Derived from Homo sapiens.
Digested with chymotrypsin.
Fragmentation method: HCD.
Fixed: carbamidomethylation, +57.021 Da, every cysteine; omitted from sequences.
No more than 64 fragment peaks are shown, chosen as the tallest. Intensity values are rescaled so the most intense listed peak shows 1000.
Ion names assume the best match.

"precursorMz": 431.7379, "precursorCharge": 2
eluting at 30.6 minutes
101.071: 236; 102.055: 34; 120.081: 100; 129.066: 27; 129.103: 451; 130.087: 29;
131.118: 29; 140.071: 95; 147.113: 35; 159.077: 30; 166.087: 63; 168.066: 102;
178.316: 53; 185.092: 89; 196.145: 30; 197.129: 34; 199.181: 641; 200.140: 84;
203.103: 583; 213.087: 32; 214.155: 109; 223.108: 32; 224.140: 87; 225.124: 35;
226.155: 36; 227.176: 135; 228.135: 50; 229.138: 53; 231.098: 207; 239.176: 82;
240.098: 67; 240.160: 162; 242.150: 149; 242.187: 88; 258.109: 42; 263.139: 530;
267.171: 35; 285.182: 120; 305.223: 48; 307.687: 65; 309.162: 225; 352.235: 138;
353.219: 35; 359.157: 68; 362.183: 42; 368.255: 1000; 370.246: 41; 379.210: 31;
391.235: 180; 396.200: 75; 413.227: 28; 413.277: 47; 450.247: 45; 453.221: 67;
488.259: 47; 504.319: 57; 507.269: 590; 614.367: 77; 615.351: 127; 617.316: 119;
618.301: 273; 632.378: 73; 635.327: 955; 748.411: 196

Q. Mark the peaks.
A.
mz,ion
166.087,y1+ +F
263.139,y2+ +P
391.235,y3+ +K
504.319,y4+ +L
632.378,y5+ +Q
231.098,b2+ +TE
359.157,b3+ +Q
615.351,y5-NH3+
213.087,b2-H2O+
203.103,a2+
370.246,QLK internal
101.071,imm(Q)
102.055,imm(E)
120.081,imm(F)

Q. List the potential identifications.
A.
- TEQLKPF | 99%

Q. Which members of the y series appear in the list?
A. y1, y2, y3, y4 and y5.

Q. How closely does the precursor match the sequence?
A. Theoretical m/z = 431.7371, thus error = +1.9 ppm.

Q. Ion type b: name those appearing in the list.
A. b2 and b3.

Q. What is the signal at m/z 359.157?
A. The peak at m/z 359.157 is assigned to b3+, which represents the first 3 residues (TEQ), charge 1+.